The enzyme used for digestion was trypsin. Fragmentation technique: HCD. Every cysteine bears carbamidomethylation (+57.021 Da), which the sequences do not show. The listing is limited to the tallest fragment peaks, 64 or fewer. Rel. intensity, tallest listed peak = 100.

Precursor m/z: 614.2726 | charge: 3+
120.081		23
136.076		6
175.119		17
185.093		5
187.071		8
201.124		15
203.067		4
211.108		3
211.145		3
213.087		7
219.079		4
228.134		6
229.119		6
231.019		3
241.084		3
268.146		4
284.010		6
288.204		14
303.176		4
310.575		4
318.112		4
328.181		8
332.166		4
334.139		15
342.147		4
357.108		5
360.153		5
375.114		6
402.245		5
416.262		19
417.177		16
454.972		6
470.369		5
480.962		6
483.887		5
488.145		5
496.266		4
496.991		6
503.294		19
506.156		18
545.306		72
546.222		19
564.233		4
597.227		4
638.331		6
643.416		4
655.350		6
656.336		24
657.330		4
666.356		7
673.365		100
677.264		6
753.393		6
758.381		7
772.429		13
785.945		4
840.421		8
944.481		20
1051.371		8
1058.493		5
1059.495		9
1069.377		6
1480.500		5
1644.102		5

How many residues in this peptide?
Peptide length = 16 residues.

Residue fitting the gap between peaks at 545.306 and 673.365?
The peaks are 128.059 apart, matching glutamine (Q) with residue mass 128.059.

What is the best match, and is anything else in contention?
ETFGEMSDGDVQEQLR
ID confidence: 99%
Next best: none found

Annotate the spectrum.
Imm-F at 120.08 | y(1) at 175.12 | int. GE at 187.07 | int. SD at 203.07 | b(2)-H2O at 213.09 | int. MS at 219.08 | int. VQ at 228.13 | y(2) at 288.20 | int. GEM at 318.11 | y(5)-H2O++ at 328.18 | int. FGE at 334.14 | b(3)-H2O at 360.15 | int. SDGD at 375.11 | y(3) at 416.26 | b(4)-H2O at 417.18 | y(4) at 545.31 | b(5)-H2O at 546.22 | b(5) at 564.23 | y(5)-H2O at 655.35 | y(5)-NH3 at 656.34 | y(5) at 673.37 | b(6)-H2O at 677.26 | y(6) at 772.43 | y(8) at 944.48 | b(10)-H2O at 1051.37 | b(10) at 1069.38
Likely co-fragmented peptide: EVMSPLQAM[Oxidation]SSYTVAGR [z=3] - b(2) at 229.12 | y(3) at 303.18 | y(4) at 402.25 | y(5) at 503.29 | b(6) at 657.33 | y(6) at 666.36 | y(7) at 753.39 | y(8) at 840.42 | y(10) at 1058.49